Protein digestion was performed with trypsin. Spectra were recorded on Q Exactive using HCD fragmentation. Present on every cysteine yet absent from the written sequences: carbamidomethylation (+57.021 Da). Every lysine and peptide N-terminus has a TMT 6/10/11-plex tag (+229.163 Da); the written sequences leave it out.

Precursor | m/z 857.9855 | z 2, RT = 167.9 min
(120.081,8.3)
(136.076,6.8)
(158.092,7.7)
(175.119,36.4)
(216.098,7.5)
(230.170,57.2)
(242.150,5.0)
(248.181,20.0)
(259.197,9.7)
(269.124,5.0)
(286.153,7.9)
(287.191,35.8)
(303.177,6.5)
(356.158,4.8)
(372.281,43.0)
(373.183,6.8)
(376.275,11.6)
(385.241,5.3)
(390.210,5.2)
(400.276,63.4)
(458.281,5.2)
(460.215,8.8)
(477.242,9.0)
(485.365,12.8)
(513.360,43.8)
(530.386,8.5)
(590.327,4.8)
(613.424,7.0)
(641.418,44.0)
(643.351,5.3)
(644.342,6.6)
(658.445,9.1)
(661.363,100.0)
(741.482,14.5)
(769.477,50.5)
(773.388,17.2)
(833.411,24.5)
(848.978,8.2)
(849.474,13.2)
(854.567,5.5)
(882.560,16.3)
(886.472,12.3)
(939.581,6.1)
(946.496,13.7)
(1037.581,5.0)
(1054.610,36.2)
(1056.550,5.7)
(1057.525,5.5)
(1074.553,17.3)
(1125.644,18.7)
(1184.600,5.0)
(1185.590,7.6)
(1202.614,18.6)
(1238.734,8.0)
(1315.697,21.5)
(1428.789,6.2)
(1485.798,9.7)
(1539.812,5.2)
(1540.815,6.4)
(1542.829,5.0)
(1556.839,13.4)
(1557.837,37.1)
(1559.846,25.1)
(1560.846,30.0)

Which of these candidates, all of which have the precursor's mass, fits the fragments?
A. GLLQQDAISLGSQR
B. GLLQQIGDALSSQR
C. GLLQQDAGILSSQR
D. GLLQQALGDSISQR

The peptide is GLLQQIGDALSSQR (B). Ion types: b and y; matched: 13 for A, 22 for B, 17 for C and 15 for D.

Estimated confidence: 99%
Peak labels:
| m/z | ion |
|---|---|
| 158.092 | y1-NH3 |
| 175.119 | y1 |
| 216.098 | internal-SQ |
| 230.170 | cleaved tag |
| 242.150 | internal-LQ |
| 259.197 | a1 |
| 286.153 | y2-NH3 |
| 287.191 | b1 |
| 303.177 | y2 |
| 372.281 | a2 |
| 373.183 | y3-NH3 |
| 390.210 | y3 |
| 400.276 | b2 |
| 460.215 | y4-NH3 |
| 477.242 | y4 |
| 485.365 | a3 |
| 513.360 | b3 |
| 590.327 | y5 |
| 613.424 | a4 |
| 641.418 | b4 |
| 643.351 | y6-H2O |
| 644.342 | y6-NH3 |
| 661.363 | y6 |
| 741.482 | a5 |
| 769.477 | b5 |
| 833.411 | y8 |
| 848.978 | precursor-H2O++ |
| 849.474 | precursor-NH3++ |
| 854.567 | a6 |
| 882.560 | b6 |
| 939.581 | b7 |
| 946.496 | y9 |
| 1037.581 | b8-NH3 |
| 1054.610 | b8 |
| 1056.550 | y10-H2O |
| 1057.525 | y10-NH3 |
| 1074.553 | y10 |
| 1125.644 | b9 |
| 1184.600 | y11-H2O |
| 1185.590 | y11-NH3 |
| 1202.614 | y11 |
| 1238.734 | b10 |
| 1315.697 | y12 |
| 1428.789 | y13 |